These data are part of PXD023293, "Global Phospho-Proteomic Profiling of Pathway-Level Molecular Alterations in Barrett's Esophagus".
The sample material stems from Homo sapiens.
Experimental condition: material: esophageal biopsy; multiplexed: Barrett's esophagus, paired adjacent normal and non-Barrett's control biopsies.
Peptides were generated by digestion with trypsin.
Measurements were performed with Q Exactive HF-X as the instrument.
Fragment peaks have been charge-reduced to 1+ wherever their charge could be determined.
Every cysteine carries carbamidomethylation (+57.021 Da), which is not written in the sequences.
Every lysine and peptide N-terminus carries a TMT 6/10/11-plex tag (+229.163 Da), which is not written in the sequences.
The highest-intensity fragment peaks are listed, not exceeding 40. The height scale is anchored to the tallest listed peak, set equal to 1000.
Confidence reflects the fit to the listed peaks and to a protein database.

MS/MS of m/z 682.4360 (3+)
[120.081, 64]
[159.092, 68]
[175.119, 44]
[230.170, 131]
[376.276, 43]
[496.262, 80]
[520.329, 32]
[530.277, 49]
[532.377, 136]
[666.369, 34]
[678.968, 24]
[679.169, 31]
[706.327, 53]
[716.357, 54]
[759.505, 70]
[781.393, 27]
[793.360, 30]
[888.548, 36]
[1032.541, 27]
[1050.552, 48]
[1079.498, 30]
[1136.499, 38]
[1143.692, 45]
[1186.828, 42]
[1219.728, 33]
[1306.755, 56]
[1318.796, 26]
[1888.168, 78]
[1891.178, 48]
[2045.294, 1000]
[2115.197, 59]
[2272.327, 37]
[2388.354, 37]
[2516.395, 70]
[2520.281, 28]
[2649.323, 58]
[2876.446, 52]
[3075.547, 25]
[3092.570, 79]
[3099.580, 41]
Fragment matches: {"376.276": "y1 +K", "1186.828": "y6", "2045.294": "precursor", "230.170": "whole tag"}
Rank 1: SLLSNDLKLNLK
Assignment confidence: 60%
Alternative assignments: none of these (40%)
Precursor neutral mass: 2044.286 Da